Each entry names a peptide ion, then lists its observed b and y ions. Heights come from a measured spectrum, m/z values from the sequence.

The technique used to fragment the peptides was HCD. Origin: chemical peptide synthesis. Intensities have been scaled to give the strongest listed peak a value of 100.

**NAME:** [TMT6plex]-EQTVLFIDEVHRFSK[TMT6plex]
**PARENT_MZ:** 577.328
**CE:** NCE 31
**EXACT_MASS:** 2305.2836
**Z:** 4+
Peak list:
376.2757,15.0 (y1);
383.7423,3.0 (y4++);
416.2296,2.0 (y8+++);
452.2717,10.0 (y5++);
453.9243,7.0 (y9+++);
463.3078,4.0 (y2);
487.2714,10.0 (b2);
501.8059,12.0 (y6++);
502.9471,10.0 (y10+++);
540.6417,9.0 (y11+++);
566.3273,34.0 (y7++);
588.3190,54.0 (b3);
610.3762,4.0 (y3);
615.3350,6.0 (b13+++);
623.8407,100.0 (y8++);
680.3828,88.0 (y9++);
687.3875,62.0 (b4);
753.9169,99.0 (y10++);
800.4716,41.0 (b5);
810.4590,62.0 (y11++);
859.9932,4.0 (y12++);
947.5400,11.0 (b6)

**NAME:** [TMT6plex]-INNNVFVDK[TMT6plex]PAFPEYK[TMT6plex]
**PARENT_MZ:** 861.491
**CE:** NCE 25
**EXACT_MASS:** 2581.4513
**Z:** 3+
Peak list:
343.2543,7.0 (b1);
376.2757,6.0 (y1);
457.2972,2.0 (b2);
539.3391,8.0 (y2);
540.8000,2.0 (y7++);
571.3401,2.0 (b3);
685.3831,3.0 (b4);
719.4290,100.0 (y8++);
751.9402,39.0 (b9++);
765.4344,27.0 (y4);
776.9424,6.0 (y9++);
784.4515,5.0 (b5);
800.4666,2.0 (b10++);
826.4766,7.0 (y10++);
835.9852,12.0 (b11++);
900.0108,6.0 (y11++);
909.5193,31.0 (b12++);
912.5028,6.0 (y5);
949.5450,3.0 (y12++);
983.5400,2.0 (y6);
1006.5665,3.0 (y13++);
1022.5670,7.0 (b14++);
1030.5883,4.0 (b7);
1063.5880,2.0 (y14++);
1080.5928,20.0 (y7);
1104.0988,2.0 (b15++);
1120.6094,9.0 (y15++);
1145.6152,42.0 (b8)

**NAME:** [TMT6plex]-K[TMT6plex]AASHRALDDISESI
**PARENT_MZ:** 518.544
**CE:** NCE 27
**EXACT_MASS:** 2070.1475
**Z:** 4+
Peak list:
110.0706,21.6 (imm H);
132.1019,20.5 (y1);
219.1339,29.5 (y2);
470.2857,8.0 (b9+++);
508.6280,33.0 (b10+++);
546.3227,28.4 (b11+++);
575.3334,39.8 (b12+++);
618.3475,100.0 (b13+++);
647.3582,52.3 (b14+++);
818.9804,3.4 (b11++);
862.4964,3.4 (b12++);
927.0177,4.5 (b13++)

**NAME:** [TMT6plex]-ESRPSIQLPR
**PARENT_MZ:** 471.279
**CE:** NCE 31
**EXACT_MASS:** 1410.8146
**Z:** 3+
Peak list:
175.1190,33.0 (y1);
257.1608,2.0 (y4++);
272.1717,26.0 (y2);
301.6766,92.0 (b3++);
313.7029,2.0 (y5++);
350.2030,2.0 (b4++);
359.2128,40.0 (b1);
385.2558,22.0 (y3);
393.7190,8.0 (b5++);
405.7452,21.0 (y7++);
446.2448,11.0 (b2);
450.2610,22.0 (b6++);
483.7958,4.0 (y8++);
513.3143,73.0 (y4);
514.2903,100.0 (b7++);
527.3118,94.0 (y9++);
570.8323,96.0 (b8++);
602.3459,5.0 (b3);
619.3588,24.0 (b9++);
626.3984,25.0 (y5);
713.4304,22.0 (y6);
810.4832,84.0 (y7);
899.5148,2.0 (b6);
1027.5734,6.0 (b7);
1140.6575,2.0 (b8)

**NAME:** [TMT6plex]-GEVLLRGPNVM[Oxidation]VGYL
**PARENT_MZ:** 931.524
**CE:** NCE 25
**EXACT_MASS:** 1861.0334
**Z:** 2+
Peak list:
287.1917,7.0 (b1);
295.1652,12.0 (y2);
416.2343,31.0 (b2);
451.2551,8.0 (y4);
515.3027,19.0 (b3);
583.3481,8.0 (b9++);
598.2905,7.0 (y5);
628.3867,22.0 (b4);
632.8824,14.0 (b10++);
706.4001,42.0 (b11++);
741.4708,17.0 (b5);
755.9343,65.0 (b12++);
784.4450,43.0 (b13++);
865.9767,100.0 (b14++);
897.5719,22.0 (b6);
908.4546,5.0 (y8);
954.5934,8.0 (b7);
965.4761,10.0 (y9);
1121.5771,8.0 (y10);
1165.6891,5.0 (b9);
1234.6613,4.0 (y11);
1264.7574,10.0 (b10);
1347.7454,6.0 (y12);
1446.8137,8.0 (y13)

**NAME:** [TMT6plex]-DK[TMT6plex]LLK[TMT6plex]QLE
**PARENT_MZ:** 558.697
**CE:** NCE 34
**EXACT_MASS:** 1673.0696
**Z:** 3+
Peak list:
148.0604,21.4 (y1);
261.1445,10.7 (y2);
345.1971,100.0 (b1);
351.7312,60.7 (b2++);
389.2031,7.1 (y3);
408.2732,64.3 (b3++);
464.8152,78.5 (b4++);
643.4442,17.9 (b5++);
665.4471,67.8 (y7++);
702.4550,3.6 (b2);
707.4734,10.7 (b6++);
746.4610,28.6 (y4);
815.5391,7.1 (b3);
859.5450,14.3 (y5);
928.6232,7.1 (b4);
972.6291,10.7 (y6)

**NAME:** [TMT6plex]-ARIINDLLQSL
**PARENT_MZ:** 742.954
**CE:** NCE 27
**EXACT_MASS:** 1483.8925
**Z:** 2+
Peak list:
132.1019,5.0 (y1);
219.1339,9.0 (y2);
347.1925,12.0 (y3);
456.7769,24.0 (b6++);
513.3189,9.0 (b7++);
569.8609,16.0 (b8++);
633.8902,100.0 (b9++);
677.4062,55.0 (b10++);
912.5464,12.0 (b6);
1025.6305,6.0 (b7);
1138.7146,23.0 (b8);
1266.7732,6.0 (b9)

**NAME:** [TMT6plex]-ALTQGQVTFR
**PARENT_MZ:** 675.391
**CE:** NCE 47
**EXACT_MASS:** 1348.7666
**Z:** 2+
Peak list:
175.1190,80.0 (y1);
301.2073,100.0 (b1);
322.1874,19.0 (y2);
414.2914,59.0 (b2);
423.2350,10.0 (y3);
515.3391,41.0 (b3);
522.3035,6.0 (y4);
643.3976,25.0 (b4);
650.3621,2.0 (y5);
700.4191,25.0 (b5);
707.3835,8.0 (y6);
828.4777,18.0 (b6);
835.4421,4.0 (y7);
927.5461,1.0 (b7);
936.4897,4.0 (y8);
1049.5739,4.0 (y9)

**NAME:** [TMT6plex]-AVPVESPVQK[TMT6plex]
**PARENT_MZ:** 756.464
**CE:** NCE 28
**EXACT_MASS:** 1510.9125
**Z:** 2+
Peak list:
301.2073,25.0 (b1);
376.2757,9.0 (y1);
400.2757,100.0 (b2);
497.3285,1.0 (b3);
504.3343,7.0 (y2);
556.8293,7.0 (y8++);
596.3969,5.0 (b4);
606.3635,6.0 (y9++);
700.4555,13.0 (y4);
725.4395,11.0 (b5);
787.4875,14.0 (y5);
812.4716,7.0 (b6);
916.5301,5.0 (y6);
1008.5927,2.0 (b8);
1015.5985,2.0 (y7);
1112.6512,57.0 (y8);
1136.6512,2.0 (b9);
1211.7197,5.0 (y9)

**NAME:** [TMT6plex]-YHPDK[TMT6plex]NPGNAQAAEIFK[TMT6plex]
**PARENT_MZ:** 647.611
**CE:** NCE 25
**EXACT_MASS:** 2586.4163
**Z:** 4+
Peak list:
262.1757,5.3 (y2++);
318.7177,5.3 (y3++);
376.2757,23.7 (y1);
494.6016,5.3 (b9+++);
518.2806,7.9 (b10+++);
523.3442,79.0 (y2);
530.2924,5.3 (b2);
560.9668,29.0 (b11+++);
584.6458,52.6 (b12+++);
607.3401,7.9 (b6++);
608.3249,42.1 (b13+++);
636.4282,26.3 (y3);
651.3391,100.0 (b14+++);
689.0338,29.0 (b15+++);
738.0566,2.6 (b16+++);
741.3987,5.3 (b9++);
765.4708,21.1 (y4);
776.9172,7.9 (b10++);
836.5079,13.2 (y5);
840.9465,10.5 (b11++);
876.4651,13.2 (b12++);
907.5450,7.9 (y6);
911.9836,10.5 (b13++);
976.5049,31.6 (b14++);
1033.0470,5.3 (b15++)

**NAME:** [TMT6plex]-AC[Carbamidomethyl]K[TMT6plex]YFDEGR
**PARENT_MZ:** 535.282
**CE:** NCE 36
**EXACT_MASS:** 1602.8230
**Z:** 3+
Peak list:
175.1190,21.0 (y1);
232.1404,53.0 (y2);
301.2073,6.0 (b1);
361.1830,72.0 (y3);
409.7516,13.0 (b3++);
461.2380,3.0 (b2);
476.2100,4.0 (y4);
491.2832,17.0 (b4++);
564.8174,11.0 (b5++);
572.3034,3.0 (y7++);
622.3309,100.0 (b6++);
652.3188,11.0 (y8++);
686.8522,31.0 (b7++);
715.3629,17.0 (b8++);
786.3417,7.0 (y6)

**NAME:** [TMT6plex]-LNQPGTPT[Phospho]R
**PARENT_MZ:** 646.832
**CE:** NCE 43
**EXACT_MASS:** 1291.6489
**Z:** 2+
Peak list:
175.1190,55.0 (y1);
343.2543,51.0 (b1);
457.2972,67.0 (b2);
585.3558,100.0 (b3);
682.4086,3.0 (b4);
739.4300,30.0 (b5);
840.4777,26.0 (b6)

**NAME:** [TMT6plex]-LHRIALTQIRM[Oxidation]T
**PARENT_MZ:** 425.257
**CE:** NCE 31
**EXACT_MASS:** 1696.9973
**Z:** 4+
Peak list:
120.0655,5.0 (y1);
250.5043,4.0 (b4+++);
267.1009,2.0 (y2);
268.6467,2.0 (y4++);
274.1833,21.0 (b5+++);
311.8780,3.0 (b6+++);
318.7108,13.0 (b3++);
343.2543,3.0 (b1);
345.5606,7.0 (b7+++);
375.2528,9.0 (b4++);
410.7714,100.0 (b5++);
423.2020,29.0 (y3);
425.9415,26.0 (b9+++);
467.3134,73.0 (b6++);
477.9752,12.0 (b10+++);
480.3132,3.0 (b2);
517.8372,36.0 (b7++);
536.2861,36.0 (y4);
581.8665,29.0 (b8++);
664.3447,8.0 (y5);
820.5355,3.0 (b5)

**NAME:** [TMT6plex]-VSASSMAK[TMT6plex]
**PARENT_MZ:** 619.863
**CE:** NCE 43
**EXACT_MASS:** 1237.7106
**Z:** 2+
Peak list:
329.2386,71.0 (b1);
376.2757,100.0 (y1);
416.2707,32.0 (b2);
447.3128,31.0 (y2);
487.3078,20.0 (b3);
578.3533,16.0 (y3);
661.3718,28.0 (b5);
665.3854,17.0 (y4);
752.4174,14.0 (y5);
792.4123,13.0 (b6);
823.4545,8.0 (y6);
863.4494,6.0 (b7);
910.4865,38.0 (y7)